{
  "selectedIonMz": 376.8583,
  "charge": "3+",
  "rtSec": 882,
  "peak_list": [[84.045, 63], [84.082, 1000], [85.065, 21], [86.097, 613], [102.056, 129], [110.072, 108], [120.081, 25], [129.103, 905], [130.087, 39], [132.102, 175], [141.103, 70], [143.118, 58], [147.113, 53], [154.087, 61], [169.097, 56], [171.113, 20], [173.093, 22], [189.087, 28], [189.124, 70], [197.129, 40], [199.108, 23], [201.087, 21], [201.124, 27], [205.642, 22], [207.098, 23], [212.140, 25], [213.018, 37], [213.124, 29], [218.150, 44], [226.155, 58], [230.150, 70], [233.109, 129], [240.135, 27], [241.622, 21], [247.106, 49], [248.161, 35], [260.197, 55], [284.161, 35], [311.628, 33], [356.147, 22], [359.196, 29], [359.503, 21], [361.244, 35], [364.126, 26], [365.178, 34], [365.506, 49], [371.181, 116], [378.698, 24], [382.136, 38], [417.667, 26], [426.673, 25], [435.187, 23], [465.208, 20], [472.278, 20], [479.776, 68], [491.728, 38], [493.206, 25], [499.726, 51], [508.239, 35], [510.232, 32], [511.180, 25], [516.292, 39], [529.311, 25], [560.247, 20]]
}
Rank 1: KEDHEETKL - 99%
Modified residues: none
Molecular formula: C47H77N13O19
Precursor mass error: +6.4 ppm
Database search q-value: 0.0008
From protein: Sodium-dependent phosphate transporter 1 (SLC20A1, Q8WUM9)
Measured neutral mass: 1127.553 Da
Order not fixed by the main ion series: K1-D3
Fragment ions:
84.045	imm E-18
84.082	imm K-17
86.097	imm L/I
102.056	imm E
110.072	imm H
132.102	y1
230.150	a2
240.135	b2-18
247.106	b4-17^2
260.197	y2
311.628	b5-17^2
356.147	b3-17
359.196	int ETK
361.244	y3
364.126	int EDH-18
371.181	p-17^3
378.698	y6^2
382.136	int EDH
426.673	b7-17^2
435.187	b7^2
472.278	y4-18
491.728	y8-18^2
493.206	b4-17
510.232	b4
511.180	int EDHE

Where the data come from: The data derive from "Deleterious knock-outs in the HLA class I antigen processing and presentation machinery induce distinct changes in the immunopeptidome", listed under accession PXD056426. The sample under study is from Homo sapiens. Enzyme: none (no digestion step). Mass spectrometer Q Exactive HF, fragmentation HCD.